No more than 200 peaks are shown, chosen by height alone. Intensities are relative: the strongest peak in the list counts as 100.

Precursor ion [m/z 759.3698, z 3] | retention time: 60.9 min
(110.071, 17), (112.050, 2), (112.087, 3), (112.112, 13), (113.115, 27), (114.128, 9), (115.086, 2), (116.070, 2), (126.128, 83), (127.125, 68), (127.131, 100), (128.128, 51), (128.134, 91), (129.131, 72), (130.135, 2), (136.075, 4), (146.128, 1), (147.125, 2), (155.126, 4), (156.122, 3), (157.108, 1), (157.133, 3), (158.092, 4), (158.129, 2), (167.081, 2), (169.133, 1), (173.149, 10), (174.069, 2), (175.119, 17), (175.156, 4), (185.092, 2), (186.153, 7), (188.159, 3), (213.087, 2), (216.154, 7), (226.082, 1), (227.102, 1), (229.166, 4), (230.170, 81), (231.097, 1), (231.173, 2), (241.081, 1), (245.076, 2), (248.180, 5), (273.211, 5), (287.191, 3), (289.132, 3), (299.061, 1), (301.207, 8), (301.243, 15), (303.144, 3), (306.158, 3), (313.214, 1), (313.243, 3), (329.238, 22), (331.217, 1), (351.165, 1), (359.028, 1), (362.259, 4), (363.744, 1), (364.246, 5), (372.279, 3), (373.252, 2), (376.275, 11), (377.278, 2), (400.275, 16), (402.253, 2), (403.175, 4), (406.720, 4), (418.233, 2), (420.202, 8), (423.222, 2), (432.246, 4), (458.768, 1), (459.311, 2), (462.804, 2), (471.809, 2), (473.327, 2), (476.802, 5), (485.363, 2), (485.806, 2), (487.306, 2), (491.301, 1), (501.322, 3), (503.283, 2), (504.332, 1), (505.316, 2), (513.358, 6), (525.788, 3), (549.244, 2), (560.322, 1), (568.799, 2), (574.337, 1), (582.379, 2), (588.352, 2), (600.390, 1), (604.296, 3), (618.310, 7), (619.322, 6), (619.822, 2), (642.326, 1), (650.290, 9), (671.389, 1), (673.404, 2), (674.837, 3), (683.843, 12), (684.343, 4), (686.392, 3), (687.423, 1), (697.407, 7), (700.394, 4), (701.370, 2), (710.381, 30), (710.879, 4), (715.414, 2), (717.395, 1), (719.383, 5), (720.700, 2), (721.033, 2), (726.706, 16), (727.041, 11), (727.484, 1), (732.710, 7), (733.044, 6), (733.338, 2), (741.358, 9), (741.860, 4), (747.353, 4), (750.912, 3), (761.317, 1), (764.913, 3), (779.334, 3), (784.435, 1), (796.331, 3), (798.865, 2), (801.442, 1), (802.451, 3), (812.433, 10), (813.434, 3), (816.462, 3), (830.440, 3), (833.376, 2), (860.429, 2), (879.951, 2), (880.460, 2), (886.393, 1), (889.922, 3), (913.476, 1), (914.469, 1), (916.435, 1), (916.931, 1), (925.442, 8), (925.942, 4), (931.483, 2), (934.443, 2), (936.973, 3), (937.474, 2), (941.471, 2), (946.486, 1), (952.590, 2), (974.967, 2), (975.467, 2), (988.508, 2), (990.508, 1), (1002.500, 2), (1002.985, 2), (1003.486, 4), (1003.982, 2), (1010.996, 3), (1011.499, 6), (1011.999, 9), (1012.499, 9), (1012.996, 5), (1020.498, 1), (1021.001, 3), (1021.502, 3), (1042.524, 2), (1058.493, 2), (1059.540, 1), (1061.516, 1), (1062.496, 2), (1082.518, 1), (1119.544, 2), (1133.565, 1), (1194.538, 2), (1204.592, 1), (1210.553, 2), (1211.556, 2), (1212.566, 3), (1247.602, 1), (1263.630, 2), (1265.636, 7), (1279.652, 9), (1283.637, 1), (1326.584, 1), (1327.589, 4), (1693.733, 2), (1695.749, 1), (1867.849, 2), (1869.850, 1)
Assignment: (tmt)-VALS(ph)DDETK(tmt)ETENMR, probability 0.99
Precursor mass error: +2.9 ppm
Share of listed intensity explained: 63%
Bonds covered: 14 of 14
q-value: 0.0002
Species: Homo sapiens
Order not shown by the fragments: none
Fragment ions:
127.131 tag reporter
128.134 tag reporter
126.128 tag reporter
230.170 tag ion
129.131 tag reporter
127.125 tag reporter
128.128 tag reporter
329.238 b1
175.119 y1
400.275 b2
726.706 parent-98^3
301.243 a1
683.843 y9^2
727.041 parent-98^3 13C
812.433 b6-98
650.290 y5
741.358 y10^2
925.442 y14-98^2
420.202 y3
697.407 b5-98
513.358 b3
619.322 y8^2
158.092 y1-17
925.942 y14-98^2 13C
684.343 y9^2 13C
403.175 y3-17
700.394 b9-98^2
741.860 y10^2 13C
674.837 y9-18^2
372.279 a2
306.158 y2
764.913 b10-98^2
779.334 y6
889.922 y13-98^2
112.087 Imm-R-17
289.132 y2-17
936.973 b13-98^2
813.434 b6-98 13C
231.173 tag ion 13C
582.379 b4-98
549.244 y4
941.471 b7-98
130.135 tag reporter
485.363 a3
1002.500 b14-98^2
833.376 y12-98^2
798.865 y11^2
879.951 b12-98^2
937.474 b13-98^2 13C
619.822 y8^2 13C
588.352 internal-ETK(tmt)
568.799 y7^2
1042.524 b8-98
880.460 b12-98^2 13C
157.108 y1-18
717.395 internal-ETK(tmt)E
761.317 y6-18

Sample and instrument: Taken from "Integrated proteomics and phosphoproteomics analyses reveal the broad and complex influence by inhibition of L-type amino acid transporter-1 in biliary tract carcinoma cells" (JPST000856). The sample originates from Homo sapiens. The digesting enzyme was trypsin. Instrument = Q Exactive.